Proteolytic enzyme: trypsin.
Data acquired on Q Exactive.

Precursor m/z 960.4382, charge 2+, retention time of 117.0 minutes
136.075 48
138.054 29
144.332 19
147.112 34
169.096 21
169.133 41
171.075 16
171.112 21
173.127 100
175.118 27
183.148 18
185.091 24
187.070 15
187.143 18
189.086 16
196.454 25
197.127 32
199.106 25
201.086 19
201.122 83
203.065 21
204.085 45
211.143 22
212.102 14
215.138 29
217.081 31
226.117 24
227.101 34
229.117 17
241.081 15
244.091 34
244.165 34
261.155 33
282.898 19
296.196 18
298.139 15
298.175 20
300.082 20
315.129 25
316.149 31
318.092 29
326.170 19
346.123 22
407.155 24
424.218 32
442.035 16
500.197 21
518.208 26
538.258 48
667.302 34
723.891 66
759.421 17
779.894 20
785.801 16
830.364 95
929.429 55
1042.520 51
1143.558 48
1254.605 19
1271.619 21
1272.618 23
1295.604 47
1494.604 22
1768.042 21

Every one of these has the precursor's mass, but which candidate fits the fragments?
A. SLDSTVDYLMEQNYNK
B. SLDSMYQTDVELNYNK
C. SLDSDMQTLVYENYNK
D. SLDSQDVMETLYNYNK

C.

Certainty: 99%
Fragment ions: 147.112 y1, 261.155 y2, 424.218 y3, 538.258 y4, 667.302 y5, 830.364 y6, 929.429 y7, 1042.520 y8, 1143.558 y9, 1271.619 y10, 201.122 b2, 316.149 b3, 518.208 b5, 1254.605 y10-NH3, 298.139 b3-H2O, 500.197 b5-H2O, 173.127 a2, 187.143 int. TL-CO, 197.127 int. TL-H2O, 203.065 int. DS, 215.138 int. TL, 229.117 int. LD, 244.091 int. EN, 300.082 int. DSD-H2O, 318.092 int. DSD, 407.155 int. YEN, 136.075 immonium Y, 1272.618 y10+i